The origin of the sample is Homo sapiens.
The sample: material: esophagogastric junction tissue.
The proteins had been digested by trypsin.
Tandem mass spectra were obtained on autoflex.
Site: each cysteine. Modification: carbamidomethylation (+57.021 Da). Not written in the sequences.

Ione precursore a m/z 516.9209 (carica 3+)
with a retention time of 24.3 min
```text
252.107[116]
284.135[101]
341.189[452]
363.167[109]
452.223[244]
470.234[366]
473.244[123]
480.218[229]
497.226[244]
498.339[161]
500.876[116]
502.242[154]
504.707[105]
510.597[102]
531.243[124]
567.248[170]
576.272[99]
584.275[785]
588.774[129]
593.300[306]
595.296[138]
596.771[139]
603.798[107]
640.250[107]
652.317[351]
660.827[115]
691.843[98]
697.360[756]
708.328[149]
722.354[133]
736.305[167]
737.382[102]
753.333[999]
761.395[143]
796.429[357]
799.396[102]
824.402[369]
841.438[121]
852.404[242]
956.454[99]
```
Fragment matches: y3 +HGK = 341.189, y4 +E = 470.234, y5 +N = 584.275, y6 +I = 697.360, y7 +V = 796.429, y8 +C = 956.454, y10 2+ +HI = 603.798, y11 2+ +N = 660.827, b4 = 480.218, b5 +I = 593.300, b6 +C = 753.333, b7 +V = 852.404, y4-H2O = 452.223, y5-NH3 = 567.248, y5-NH3 2+ = 284.135, y10-NH3 2+ = 595.296, y11-NH3 2+ = 652.317, b5-NH3 = 576.272, b6-NH3 = 736.305, a7 = 824.402, int(NH) = 252.107
Peptide: DLNHICVINEHGK (confident, 99%)
Mods: only the fixed ones; Chemical formula: C65H105N21O21S; Theoretical neutral mass: 1547.7515 Da; Precursor error: -6.8 ppm; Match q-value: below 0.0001; Protein match: Phosphoribosyltransferase domain-containing protein 1 (PRTFDC1, Q9NRG1); Protein positions: 208-220; Protein's organism: Homo sapiens; Measured neutral mass: 1547.741 Da